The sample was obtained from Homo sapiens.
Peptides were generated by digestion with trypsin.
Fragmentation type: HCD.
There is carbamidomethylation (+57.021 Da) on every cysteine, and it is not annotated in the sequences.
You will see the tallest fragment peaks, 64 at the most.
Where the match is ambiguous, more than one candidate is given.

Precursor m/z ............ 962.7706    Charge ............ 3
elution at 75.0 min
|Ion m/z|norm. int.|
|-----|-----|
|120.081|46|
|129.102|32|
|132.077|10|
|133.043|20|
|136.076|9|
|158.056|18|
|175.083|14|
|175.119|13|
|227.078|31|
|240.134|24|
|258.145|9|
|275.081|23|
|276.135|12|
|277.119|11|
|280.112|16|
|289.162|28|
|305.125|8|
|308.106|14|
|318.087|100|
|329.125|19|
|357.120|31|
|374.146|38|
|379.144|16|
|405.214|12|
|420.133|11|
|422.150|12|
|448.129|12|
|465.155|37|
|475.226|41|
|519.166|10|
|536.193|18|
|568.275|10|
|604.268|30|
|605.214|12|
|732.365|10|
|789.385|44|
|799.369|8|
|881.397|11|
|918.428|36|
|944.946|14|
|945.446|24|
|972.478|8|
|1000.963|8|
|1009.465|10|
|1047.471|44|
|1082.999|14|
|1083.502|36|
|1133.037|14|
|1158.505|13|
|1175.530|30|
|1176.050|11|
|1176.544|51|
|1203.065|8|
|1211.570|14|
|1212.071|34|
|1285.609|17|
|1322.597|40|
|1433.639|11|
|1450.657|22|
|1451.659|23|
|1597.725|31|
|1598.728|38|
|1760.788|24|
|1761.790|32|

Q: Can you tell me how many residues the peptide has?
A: Peptide length = 23 residues.

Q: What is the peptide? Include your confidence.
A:
#1 [+43.0058]-NCFASVFEKYFQFQEEGKEGENR | 99%

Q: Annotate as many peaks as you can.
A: 175.119 y1 | 289.162 y2 | 475.226 y4 | 604.268 y5 | 732.365 y6 | 789.385 y7 | 918.428 y8 | 1047.471 y9 | 1175.530 y10 | 1322.597 y11 | 1450.657 y12 | 1597.725 y13 | 799.369 y13^2 | 1760.788 y14 | 944.946 y15^2 | 1009.465 y16^2 | 1082.999 y17^2 | 1176.050 y19^2 | 1211.570 y20^2 | 158.056 b1 | 318.087 b2 | 465.155 b3 | 536.193 b4 | 1158.505 y10-NH3 | 1433.639 y12-NH3 | 1203.065 y20-NH3^2 | 448.129 b3-NH3 | 519.166 b4-NH3 | 605.214 b5-H2O | 240.134 internal EK-H2O | 258.145 internal EK | 276.135 internal FQ | 277.119 internal FE | 280.112 internal CF-CO | 308.106 internal CF | 379.144 internal CFA | 405.214 internal FEK | 568.275 internal FEKY | 120.081 immonium F | 133.043 immonium C(cam) | 136.076 immonium Y | 945.446 y15^2+i | 1083.502 y17^2+i | 1212.071 y20^2+i | 1451.659 y12+i | 1598.728 y13+i | 1761.790 y14+i

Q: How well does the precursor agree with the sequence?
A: The calculated m/z comes out at 962.7644, for an error of +6.4 ppm.